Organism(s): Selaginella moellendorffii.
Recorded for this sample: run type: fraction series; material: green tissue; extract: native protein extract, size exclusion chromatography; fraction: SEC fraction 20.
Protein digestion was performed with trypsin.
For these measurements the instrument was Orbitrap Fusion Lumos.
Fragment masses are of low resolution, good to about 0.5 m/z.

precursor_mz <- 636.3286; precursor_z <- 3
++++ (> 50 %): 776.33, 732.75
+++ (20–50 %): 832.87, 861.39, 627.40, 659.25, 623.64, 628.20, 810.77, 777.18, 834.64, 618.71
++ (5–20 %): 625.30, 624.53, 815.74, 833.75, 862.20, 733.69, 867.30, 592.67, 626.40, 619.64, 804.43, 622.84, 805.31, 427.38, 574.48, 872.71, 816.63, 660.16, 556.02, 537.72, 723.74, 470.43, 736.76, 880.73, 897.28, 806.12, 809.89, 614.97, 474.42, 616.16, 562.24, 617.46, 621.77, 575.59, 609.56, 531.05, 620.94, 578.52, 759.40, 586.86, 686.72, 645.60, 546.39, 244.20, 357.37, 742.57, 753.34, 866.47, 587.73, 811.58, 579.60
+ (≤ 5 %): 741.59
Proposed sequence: WGISFANIADFSKPPEK - confident, 99%
Modified residues: none | Elemental formula: C90H131N21O25 | Calculated mass: 1905.9625 Da | Precursor mass error: +0.8 ppm | Bonds covered: 9 of 16 | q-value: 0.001 | Protein: Mitochondrial pyruvate carrier (SELMODRAFT_143336, D8R3G4) | Organism: Selaginella moellendorffii | Neutral mass: 1905.964 Da
Ions assigned: 470.43 = y4; 474.42 = y8^2; 623.64 = y11^2 +NIA; 659.25 = y12^2 +A; 732.75 = y13^2 +F; 832.87 = y15^2 +IS; 861.39 = y16^2 +G; 574.48 = y16^3; 244.20 = b2 +WG; 357.37 = b3 +I; 776.33 = b7; 777.18 = b7 13C